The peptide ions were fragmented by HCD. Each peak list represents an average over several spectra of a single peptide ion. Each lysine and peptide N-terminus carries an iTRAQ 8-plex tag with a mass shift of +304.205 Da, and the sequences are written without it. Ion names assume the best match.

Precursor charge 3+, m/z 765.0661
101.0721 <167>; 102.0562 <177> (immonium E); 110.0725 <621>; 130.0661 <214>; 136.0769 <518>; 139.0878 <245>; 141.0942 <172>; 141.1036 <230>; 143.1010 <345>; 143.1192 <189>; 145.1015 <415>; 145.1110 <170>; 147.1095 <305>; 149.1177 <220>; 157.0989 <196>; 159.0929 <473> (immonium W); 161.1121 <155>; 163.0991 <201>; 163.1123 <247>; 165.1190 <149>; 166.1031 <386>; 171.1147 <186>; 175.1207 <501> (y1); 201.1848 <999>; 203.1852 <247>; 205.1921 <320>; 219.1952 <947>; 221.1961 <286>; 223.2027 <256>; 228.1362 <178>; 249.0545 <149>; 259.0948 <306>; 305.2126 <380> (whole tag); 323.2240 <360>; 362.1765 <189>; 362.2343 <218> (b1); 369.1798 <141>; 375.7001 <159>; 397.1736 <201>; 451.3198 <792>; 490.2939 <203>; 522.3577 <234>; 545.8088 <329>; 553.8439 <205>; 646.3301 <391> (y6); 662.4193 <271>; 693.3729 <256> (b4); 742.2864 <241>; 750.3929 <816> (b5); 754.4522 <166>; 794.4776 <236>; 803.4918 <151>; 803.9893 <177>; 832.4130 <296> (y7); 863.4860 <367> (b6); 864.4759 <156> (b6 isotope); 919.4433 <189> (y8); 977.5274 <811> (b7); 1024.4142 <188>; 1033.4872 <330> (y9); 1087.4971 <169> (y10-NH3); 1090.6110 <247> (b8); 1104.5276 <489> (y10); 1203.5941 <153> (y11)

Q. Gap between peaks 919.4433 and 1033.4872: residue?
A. Difference 114.0439, in line with asparagine (N) (residue mass 114.0429).

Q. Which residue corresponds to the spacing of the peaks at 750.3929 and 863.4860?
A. Measured gap 113.0931 versus residue mass 113.0841: a match to leucine or isoleucine (L/I).

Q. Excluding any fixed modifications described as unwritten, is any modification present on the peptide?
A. No, none to report.

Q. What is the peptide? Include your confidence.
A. GTTEGINLVANSWGNSNVR (near certain, 99%)

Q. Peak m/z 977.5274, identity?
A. The signal at m/z 977.5274 is annotated b7: the first 7 residues (GTTEGIN), charge 1+.

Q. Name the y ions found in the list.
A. y1, y6, y7, y8, y9, y10 and y11.